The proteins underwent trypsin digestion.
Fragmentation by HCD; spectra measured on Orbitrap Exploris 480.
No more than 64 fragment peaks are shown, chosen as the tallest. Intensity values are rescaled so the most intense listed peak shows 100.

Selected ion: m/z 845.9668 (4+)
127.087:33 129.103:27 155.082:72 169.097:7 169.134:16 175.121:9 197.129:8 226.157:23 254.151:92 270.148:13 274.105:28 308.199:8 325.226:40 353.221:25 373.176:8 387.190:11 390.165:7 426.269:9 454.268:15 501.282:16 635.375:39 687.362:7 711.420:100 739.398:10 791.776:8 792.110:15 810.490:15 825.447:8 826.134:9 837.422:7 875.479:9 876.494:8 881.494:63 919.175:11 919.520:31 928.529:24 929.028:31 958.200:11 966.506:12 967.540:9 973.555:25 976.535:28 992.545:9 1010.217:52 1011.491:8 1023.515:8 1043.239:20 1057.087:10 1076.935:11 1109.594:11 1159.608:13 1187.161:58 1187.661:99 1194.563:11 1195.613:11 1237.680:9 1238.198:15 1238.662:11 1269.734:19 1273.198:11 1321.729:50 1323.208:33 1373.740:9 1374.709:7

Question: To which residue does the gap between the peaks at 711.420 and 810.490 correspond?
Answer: Subtraction gives 99.070, which matches the residue mass of valine (V) (99.068).

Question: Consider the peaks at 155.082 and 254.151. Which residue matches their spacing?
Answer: The gap is 99.069, which matches valine (V), residue mass 99.068.

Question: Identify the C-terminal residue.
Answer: It is arginine (R).

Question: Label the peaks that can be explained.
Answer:
- 175.121: y1 +R
- 501.282: y5
- 711.420: y7 +PL
- 810.490: y8 +V
- 973.555: y9 +Y
- 1269.734: y12 +PAK
- 635.375: y12^2
- 928.529: y17^2
- 1187.161: y21^2
- 791.776: y21^3
- 1237.680: y22^2 +T
- 825.447: y22^3
- 1273.198: y23^2 +A
- 1321.729: y24^2 +P
- 881.494: y24^3
- 919.175: y25^3 +L
- 976.535: y27^3 +GD
- 1010.217: y28^3 +T
- 1043.239: y29^3 +V
- 155.082: b2 +GP
- 254.151: b3 +V
- 353.221: b4 +V
- 454.268: b5 +T
- 739.398: b8 +GDL
- 919.520: y17-18^2
- 127.087: a2
- 226.157: a3
- 325.226: a4
- 169.097: PA internal
- 169.134: PV-28 internal
- 197.129: PV internal
- 270.148: PAT internal
- 274.105: TGD internal
- 308.199: PLP internal
- 373.176: VTGD internal
- 387.190: TGDL internal
- 390.165: PYE internal
- 792.110: y21^3 M+1
- 929.028: y17^2 M+1
- 1187.661: y21^2 M+1

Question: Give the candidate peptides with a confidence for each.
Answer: GPVVTGDLPATPYEKPFVKDPAKYVPLPASAR
Conf.: 0.99
Competing matches: none in contention

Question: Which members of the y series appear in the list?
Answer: y1, y5, y7, y8, y9, y12, y17, y21, y22, y23, y24, y25, y27, y28 and y29.

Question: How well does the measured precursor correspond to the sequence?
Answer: With a calculated m/z of 845.9618, the error comes to +5.9 ppm.

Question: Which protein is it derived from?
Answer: Indolepyruvate oxidoreductase subunit IorA (iorA, A0A4P6HRN3, Solidesulfovibrio carbinolicus), residues 181 to 212.

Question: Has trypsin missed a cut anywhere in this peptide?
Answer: Total missed: 2 (after K19 and K23).